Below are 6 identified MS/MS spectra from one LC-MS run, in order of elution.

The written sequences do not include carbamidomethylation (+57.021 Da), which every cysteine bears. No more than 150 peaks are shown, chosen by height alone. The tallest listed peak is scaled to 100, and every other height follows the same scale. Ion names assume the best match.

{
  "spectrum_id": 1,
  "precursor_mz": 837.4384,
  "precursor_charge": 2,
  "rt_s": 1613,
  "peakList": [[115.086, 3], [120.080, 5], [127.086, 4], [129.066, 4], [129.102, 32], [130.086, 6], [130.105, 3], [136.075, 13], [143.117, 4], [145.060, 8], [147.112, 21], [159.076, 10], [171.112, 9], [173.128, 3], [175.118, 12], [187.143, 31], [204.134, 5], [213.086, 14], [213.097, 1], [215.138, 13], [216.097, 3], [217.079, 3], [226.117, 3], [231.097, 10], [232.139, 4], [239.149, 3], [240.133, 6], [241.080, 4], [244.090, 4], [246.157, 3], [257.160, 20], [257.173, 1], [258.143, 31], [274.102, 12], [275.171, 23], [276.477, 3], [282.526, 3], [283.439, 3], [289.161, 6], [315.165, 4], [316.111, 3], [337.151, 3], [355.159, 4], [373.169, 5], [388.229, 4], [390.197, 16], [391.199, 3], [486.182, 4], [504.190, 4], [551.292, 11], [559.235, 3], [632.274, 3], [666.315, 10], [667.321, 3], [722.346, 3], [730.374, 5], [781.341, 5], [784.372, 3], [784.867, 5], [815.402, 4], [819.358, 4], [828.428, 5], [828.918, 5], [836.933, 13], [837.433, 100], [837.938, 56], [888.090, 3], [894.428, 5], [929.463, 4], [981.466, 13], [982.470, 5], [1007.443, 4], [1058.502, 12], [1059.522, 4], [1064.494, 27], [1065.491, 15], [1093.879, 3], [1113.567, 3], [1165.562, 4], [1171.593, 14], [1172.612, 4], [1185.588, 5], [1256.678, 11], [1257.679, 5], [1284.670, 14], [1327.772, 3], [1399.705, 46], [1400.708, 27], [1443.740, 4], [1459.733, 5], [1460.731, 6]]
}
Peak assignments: 147.112 -> y1 +K, 275.171 -> y2 +Q, 390.197 -> y3 +D, 1459.733 -> y12, 730.374 -> y12++, 215.138 -> b2 +TL, 929.463 -> b8, 1058.502 -> b9 +E, 1171.593 -> b10 +L, 1284.670 -> b11 +I, 1399.705 -> b12 +D, 129.102 -> y1-H2O, 130.086 -> y1-NH3, 257.160 -> y2-H2O, 258.143 -> y2-NH3, 373.169 -> y3-NH3, 784.372 -> b7-NH3, 187.143 -> a2, 1256.678 -> a11, 828.428 -> parent-H2O++, 828.918 -> parent-NH3++, 837.433 -> parent++, 130.105 -> y1-H2O iso1, 391.199 -> y3 iso1, 837.938 -> parent++ iso1, 1257.679 -> a11 iso1, 1400.708 -> b12 iso1, 1460.731 -> y12 iso1
Possible sequences:
#1 TLTEAERQELIDQK 0.98

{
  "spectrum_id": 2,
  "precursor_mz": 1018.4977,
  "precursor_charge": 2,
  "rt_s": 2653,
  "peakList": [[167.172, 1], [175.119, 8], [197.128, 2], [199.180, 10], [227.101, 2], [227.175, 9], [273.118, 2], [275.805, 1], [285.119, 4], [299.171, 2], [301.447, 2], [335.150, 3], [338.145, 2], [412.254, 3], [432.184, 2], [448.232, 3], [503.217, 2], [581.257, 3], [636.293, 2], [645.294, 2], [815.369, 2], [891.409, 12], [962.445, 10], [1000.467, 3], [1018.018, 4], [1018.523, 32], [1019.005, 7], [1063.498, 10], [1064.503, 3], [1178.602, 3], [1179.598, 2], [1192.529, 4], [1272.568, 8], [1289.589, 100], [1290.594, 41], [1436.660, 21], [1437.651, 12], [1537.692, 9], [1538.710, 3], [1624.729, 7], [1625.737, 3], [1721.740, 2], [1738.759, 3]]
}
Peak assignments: 175.119 -> y1 +R, 335.150 -> y2 +C, 448.232 -> y3 +L, 891.409 -> y7, 962.445 -> y8 +A, 1063.498 -> y9 +T, 1192.529 -> y10 +E, 1289.589 -> y11 +P, 645.294 -> y11++, 1436.660 -> y12 +F, 1537.692 -> y13 +T, 1624.729 -> y14 +S, 1738.759 -> y15 +N, 227.175 -> b2 +LL, 412.254 -> b4 +AN, 1272.568 -> y11-NH3, 636.293 -> y11-H2O++, 1721.740 -> y15-NH3, 199.180 -> a2, 227.101 -> PE internal, 273.118 -> ANS internal, 299.171 -> LAN internal, 1064.503 -> y9 iso1, 1290.594 -> y11 iso1, 1437.651 -> y12 iso1, 1625.737 -> y14 iso1
Possible sequences:
#1 LLANSTFPETASNNQLCR 0.99

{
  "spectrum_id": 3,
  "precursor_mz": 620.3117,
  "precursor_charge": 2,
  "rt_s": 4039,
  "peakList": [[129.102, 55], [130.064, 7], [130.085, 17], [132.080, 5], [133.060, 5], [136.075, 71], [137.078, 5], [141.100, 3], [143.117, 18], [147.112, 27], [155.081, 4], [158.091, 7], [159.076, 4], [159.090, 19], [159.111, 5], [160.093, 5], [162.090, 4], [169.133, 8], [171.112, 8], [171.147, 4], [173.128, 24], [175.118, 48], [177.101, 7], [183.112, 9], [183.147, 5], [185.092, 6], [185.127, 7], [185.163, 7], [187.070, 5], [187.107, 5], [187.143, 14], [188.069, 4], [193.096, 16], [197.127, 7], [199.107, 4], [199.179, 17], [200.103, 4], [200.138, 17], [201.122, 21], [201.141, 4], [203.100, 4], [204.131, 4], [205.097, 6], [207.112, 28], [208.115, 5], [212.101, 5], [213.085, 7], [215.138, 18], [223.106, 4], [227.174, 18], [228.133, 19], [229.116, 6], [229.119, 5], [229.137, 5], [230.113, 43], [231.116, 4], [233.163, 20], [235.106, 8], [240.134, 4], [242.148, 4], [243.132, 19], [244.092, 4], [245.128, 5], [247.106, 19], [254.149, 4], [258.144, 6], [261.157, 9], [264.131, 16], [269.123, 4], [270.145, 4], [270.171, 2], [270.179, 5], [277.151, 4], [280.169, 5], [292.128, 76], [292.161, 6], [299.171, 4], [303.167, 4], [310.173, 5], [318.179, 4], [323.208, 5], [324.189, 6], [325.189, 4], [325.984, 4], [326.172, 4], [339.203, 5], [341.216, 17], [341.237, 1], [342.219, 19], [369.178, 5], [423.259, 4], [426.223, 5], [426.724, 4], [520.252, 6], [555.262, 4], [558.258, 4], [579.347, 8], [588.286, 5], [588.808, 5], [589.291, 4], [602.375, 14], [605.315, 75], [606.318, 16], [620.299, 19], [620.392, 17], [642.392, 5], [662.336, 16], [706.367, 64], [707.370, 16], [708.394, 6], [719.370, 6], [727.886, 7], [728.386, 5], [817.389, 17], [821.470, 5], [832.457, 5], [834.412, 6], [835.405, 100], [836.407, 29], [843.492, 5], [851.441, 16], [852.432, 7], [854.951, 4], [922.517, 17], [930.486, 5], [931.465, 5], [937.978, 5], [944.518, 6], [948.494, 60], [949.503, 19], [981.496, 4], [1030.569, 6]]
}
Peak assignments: 175.118 -> y1 +R, 605.315 -> y4 +PFW, 706.367 -> y5 +T, 835.405 -> y6 +E, 948.494 -> y7 +L, 292.128 -> b3 +SGF, 158.091 -> y1-NH3, 588.286 -> y4-NH3, 817.389 -> y6-H2O, 930.486 -> y7-H2O, 931.465 -> y7-NH3, 264.131 -> a3, 159.090 -> Imm-W, 160.093 -> Imm-W iso1, 589.291 -> y4-NH3 iso1, 606.318 -> y4 iso1, 707.370 -> y5 iso1, 836.407 -> y6 iso1, 949.503 -> y7 iso1
Possible sequences:
#1 SGFLETPFWR 0.99
Probably co-isolated: LGFTLEGVLYK/2 at m/z 620.35, with 147.112 -> y1, 171.112 -> b2, 310.173 -> y2, 318.179 -> b3, 423.259 -> y3, 579.347 -> y5, 708.394 -> y6, 821.470 -> y7, 922.517 -> y8

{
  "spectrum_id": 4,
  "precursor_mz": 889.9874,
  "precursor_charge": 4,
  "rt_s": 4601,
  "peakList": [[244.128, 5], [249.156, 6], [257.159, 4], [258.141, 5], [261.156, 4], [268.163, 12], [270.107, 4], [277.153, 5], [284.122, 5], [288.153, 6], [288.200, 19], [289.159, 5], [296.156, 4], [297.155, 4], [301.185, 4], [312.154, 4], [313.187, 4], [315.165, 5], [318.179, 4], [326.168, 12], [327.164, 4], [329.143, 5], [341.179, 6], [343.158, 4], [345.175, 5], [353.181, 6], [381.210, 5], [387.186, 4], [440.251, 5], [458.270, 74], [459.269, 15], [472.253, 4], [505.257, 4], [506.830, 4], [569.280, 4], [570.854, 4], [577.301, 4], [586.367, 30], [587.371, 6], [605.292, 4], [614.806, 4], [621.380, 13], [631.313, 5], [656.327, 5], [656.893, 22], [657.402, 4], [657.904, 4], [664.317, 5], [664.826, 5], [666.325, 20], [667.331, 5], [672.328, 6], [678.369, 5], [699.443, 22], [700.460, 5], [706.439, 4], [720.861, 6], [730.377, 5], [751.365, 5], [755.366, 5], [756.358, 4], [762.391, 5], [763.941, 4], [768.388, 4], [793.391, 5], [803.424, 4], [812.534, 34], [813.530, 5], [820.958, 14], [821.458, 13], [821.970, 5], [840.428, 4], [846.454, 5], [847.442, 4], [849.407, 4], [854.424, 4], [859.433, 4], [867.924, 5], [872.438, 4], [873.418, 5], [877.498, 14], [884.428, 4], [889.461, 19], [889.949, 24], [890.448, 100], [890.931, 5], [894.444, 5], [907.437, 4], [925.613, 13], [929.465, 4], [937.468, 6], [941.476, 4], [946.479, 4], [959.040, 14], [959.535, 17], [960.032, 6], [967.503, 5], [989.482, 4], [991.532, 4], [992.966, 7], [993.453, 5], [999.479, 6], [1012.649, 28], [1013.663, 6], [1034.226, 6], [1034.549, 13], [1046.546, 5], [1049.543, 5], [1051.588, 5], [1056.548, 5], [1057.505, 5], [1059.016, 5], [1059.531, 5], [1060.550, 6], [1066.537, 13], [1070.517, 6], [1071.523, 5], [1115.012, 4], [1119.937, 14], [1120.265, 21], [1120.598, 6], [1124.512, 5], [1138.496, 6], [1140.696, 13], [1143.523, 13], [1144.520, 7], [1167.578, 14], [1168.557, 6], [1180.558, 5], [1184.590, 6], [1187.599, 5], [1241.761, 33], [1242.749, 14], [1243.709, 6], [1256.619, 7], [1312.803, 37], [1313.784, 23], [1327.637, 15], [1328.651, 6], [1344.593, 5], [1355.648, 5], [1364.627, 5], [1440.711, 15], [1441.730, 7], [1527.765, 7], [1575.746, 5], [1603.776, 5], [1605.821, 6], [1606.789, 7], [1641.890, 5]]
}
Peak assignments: 586.367 -> y5, 699.443 -> y6 +L, 812.534 -> y7 +L, 925.613 -> y8 +I, 1012.649 -> y9 +S, 506.830 -> y9++, 1140.696 -> y10 +Q, 570.854 -> y10++, 1241.761 -> y11 +T, 621.380 -> y11++, 1312.803 -> y12 +A, 656.893 -> y12++, 706.439 -> y13++ +V, 820.958 -> y15++ +DN, 877.498 -> y16++ +L, 959.040 -> y17++ +Y, 288.153 -> b3 +TVS, 345.175 -> b4 +G, 458.270 -> b5 +I, 614.806 -> b12++, 672.328 -> b13++ +D, 1527.765 -> b15 +LA, 327.164 -> b4-H2O, 440.251 -> b5-H2O, 569.280 -> b6-H2O, 656.327 -> b7-H2O, 755.366 -> b15-H2O++, 244.128 -> VSG internal, 249.156 -> LY-CO internal, 258.141 -> SGI internal, 277.153 -> LY internal, 329.143 -> DNV internal, 343.158 -> LDN internal, 387.186 -> SGIE internal, 459.269 -> b5 iso1, 587.371 -> y5 iso1, 813.530 -> y7 iso1, 821.458 -> y15++ iso1, 959.535 -> y17++ iso1, 960.032 -> y17++ iso2
Possible sequences:
#1 TVSGIESSPVRDDLALYLDNVATQSILLKPVSR 0.99

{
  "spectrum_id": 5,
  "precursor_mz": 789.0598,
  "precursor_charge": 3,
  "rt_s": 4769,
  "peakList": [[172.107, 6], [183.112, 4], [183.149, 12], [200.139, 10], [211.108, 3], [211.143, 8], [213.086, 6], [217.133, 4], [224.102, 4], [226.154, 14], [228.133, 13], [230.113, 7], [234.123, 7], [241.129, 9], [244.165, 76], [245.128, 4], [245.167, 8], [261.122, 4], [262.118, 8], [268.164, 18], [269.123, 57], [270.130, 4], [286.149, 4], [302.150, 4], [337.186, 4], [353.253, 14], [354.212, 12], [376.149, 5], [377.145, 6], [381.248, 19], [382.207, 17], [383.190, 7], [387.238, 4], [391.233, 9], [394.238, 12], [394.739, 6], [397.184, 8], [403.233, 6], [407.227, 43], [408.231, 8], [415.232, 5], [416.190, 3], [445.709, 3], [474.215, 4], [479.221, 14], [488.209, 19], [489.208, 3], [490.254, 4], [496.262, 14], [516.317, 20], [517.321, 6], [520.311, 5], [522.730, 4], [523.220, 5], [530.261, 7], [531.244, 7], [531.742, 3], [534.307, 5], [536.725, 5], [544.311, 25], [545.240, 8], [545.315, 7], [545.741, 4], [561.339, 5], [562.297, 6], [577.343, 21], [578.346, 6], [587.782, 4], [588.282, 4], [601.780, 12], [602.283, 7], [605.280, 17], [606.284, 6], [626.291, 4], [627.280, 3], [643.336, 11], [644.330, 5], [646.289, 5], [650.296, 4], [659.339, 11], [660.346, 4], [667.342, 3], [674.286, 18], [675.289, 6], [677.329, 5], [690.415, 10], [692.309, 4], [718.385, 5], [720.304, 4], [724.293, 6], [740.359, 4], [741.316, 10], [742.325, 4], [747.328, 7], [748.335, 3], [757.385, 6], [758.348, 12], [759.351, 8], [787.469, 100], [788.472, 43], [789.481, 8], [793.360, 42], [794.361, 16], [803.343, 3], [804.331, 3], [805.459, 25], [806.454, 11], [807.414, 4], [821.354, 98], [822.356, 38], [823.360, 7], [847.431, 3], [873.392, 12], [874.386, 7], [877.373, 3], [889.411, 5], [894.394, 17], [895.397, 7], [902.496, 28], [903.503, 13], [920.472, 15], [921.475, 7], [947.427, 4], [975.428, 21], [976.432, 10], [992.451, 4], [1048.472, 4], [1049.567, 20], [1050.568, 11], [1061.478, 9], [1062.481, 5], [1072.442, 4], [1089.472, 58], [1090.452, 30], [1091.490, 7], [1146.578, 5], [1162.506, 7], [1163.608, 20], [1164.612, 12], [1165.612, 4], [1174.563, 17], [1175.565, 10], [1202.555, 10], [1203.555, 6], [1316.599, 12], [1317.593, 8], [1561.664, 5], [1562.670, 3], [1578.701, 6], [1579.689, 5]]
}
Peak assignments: 244.165 -> y2 +PK, 407.227 -> y3 +Y, 520.311 -> y4 +L, 690.415 -> y6 +LG, 394.238 -> y7++ +P, 902.496 -> y8 +D, 1049.567 -> y9 +F, 1163.608 -> y10 +N, 488.209 -> b4, 674.286 -> b5 +W, 821.354 -> b6 +F, 975.428 -> b8 +PG, 1089.472 -> b9 +N, 545.240 -> b9++, 1202.555 -> b10 +L, 601.780 -> b10++, 1316.599 -> b11 +N, 1578.701 -> b13 +FD, 226.154 -> y2-H2O, 1146.578 -> y10-NH3, 803.343 -> b6-H2O, 804.331 -> b6-NH3, 1072.442 -> b9-NH3, 536.725 -> b9-NH3++, 650.296 -> b11-NH3++, 1561.664 -> b13-NH3, 646.289 -> a5, 793.360 -> a6, 1061.478 -> a9, 1174.563 -> a10, 183.149 -> PL-CO internal, 200.139 -> NL-CO internal, 211.143 -> PL internal, 213.086 -> DP internal, 217.133 -> FP-CO internal, 228.133 -> NL internal, 234.123 -> NF-CO internal, 245.128 -> FP internal, 261.122 -> YP internal, 262.118 -> NF internal, 268.164 -> PLG internal, 269.123 -> PGN internal, 302.150 -> FPG internal, 377.145 -> NFD internal, 381.248 -> PLGL internal, 382.207 -> PGNL internal, 383.190 -> DPLG internal, 416.190 -> FPGN internal, 490.254 -> RWF internal, 544.311 -> PLGLY internal, 605.280 -> DRWF internal, 245.167 -> y2 iso1, 394.739 -> y7++ iso1, 408.231 -> y3 iso1, 489.208 -> b4 iso1, 545.315 -> PLGLY internal iso1, 545.741 -> b9++ iso1, 602.283 -> b10++ iso1, 606.284 -> DRWF internal iso1, 675.289 -> b5 iso1, 794.361 -> a6 iso1, 822.356 -> b6 iso1, 823.360 -> b6 iso2, 903.503 -> y8 iso1, 976.432 -> b8 iso1, 1050.568 -> y9 iso1, 1062.481 -> a9 iso1, 1164.612 -> y10 iso1, 1165.612 -> y10 iso2, 1175.565 -> a10 iso1, 1203.555 -> b10 iso1, 1317.593 -> b11 iso1, 1562.670 -> b13-NH3 iso1
Possible sequences:
#1 TDDRWFPGNLNFDPLGLYPK 0.99

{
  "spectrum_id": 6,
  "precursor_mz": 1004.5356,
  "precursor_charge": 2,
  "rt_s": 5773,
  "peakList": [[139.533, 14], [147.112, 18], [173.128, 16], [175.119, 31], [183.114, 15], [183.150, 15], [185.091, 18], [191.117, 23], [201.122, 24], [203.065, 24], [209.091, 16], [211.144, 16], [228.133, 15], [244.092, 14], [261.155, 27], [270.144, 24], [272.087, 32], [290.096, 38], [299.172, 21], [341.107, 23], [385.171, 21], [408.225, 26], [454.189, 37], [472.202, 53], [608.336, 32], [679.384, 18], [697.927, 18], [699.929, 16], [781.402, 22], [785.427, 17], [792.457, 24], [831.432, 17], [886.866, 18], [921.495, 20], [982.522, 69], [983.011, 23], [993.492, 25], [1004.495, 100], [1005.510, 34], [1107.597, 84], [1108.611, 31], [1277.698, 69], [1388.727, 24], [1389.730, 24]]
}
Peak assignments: 147.112 -> y1 +K, 261.155 -> y2 +N, 408.225 -> y3 +F, 608.336 -> y5 +SL, 792.457 -> y7 +IA, 921.495 -> y8 +E, 1107.597 -> y10 +SV, 1277.698 -> y12 +GI, 203.065 -> b2 +SD, 290.096 -> b3 +S, 1388.727 -> y13-NH3, 272.087 -> b3-H2O, 385.171 -> b4-H2O, 472.202 -> b5-H2O, 173.128 -> SL-CO internal, 201.122 -> SL internal, 299.172 -> IQG internal, 1389.730 -> y13-NH3 iso1
Possible sequences:
#1 SDSLSIQGISVEIASLFNK 0.99

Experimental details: The biological source of the sample is Phaeodactylum tricornutum. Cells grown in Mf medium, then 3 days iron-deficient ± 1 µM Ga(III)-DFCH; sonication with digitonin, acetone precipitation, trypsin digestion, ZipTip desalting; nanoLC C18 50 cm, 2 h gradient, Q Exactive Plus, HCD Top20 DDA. Digest: trypsin. Note that the instrument was Q Exactive Plus.